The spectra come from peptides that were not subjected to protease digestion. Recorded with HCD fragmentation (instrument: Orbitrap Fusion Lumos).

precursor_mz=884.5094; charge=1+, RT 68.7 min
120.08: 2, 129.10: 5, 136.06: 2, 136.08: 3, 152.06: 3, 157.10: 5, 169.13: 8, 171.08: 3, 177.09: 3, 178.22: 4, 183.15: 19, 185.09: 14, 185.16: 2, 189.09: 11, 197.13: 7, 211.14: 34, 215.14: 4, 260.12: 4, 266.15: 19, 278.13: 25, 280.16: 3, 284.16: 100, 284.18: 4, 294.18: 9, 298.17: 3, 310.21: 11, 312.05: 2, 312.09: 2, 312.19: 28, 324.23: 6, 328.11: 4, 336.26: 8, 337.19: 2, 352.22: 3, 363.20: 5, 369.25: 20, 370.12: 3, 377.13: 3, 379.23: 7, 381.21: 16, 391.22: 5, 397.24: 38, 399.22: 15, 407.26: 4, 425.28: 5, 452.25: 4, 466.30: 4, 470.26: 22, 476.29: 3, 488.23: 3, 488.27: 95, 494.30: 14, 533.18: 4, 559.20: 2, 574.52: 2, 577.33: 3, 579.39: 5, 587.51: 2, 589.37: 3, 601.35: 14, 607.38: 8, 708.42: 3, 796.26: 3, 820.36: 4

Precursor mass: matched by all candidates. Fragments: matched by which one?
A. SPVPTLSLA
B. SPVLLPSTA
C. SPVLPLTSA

Candidate C, SPVLPLTSA. Matched ions (b and y): 4 for A, 7 for B and 11 for C.

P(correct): 99%
Marked peaks: 177.09 y2, 278.13 y3, 391.22 y4, 488.27 y5, 601.35 y6, 185.09 b2, 284.16 b3, 397.24 b4, 494.30 b5, 607.38 b6, 708.42 b7, 260.12 y3-H2O, 470.26 y5-H2O, 379.23 b4-H2O, 476.29 b5-H2O, 589.37 b6-H2O, 157.10 a2, 369.25 a4, 466.30 a5, 579.39 a6, 169.13 internal-PV-CO, 171.08 internal-TS-H2O, 183.15 internal-LP-CO, 189.09 internal-TS, 197.13 internal-PV, 211.14 internal-LP, 215.14 internal-LT, 294.18 internal-PLT-H2O, 310.21 internal-PVL, 312.19 internal-PLT, 324.23 internal-LPL, 399.22 internal-PLTS, 407.26 internal-PVLP, 425.28 internal-LPLT